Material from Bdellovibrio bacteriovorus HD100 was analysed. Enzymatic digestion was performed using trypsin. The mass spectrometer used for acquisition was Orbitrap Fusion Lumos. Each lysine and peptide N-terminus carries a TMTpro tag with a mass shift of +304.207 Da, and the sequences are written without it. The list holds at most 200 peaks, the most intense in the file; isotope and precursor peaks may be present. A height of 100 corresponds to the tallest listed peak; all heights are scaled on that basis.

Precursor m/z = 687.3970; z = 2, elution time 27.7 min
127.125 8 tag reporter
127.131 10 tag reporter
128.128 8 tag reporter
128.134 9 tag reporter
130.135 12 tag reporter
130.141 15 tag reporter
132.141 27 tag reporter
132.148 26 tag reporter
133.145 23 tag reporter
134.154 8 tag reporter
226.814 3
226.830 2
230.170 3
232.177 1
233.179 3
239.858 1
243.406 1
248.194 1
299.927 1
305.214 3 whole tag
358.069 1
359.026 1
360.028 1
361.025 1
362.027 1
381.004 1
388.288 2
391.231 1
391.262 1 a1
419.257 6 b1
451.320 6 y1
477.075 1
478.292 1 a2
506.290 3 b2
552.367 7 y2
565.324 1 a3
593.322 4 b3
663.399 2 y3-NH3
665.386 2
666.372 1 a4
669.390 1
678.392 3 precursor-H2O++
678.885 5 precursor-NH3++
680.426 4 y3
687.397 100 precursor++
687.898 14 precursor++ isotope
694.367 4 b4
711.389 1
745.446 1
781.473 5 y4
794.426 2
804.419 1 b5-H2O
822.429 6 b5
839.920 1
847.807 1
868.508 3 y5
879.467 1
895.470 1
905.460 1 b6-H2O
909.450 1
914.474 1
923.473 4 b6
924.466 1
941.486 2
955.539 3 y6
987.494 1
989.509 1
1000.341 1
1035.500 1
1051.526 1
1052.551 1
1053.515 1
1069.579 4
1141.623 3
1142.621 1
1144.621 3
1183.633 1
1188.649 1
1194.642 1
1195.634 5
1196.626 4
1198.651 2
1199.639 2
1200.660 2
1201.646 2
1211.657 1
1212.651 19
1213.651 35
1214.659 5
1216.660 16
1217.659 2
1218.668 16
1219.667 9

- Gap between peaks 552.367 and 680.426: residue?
  The gap is 128.059, which matches glutamine (Q), residue mass 128.059.

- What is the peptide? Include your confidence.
  #1 NSSTQTK, very strong, 99%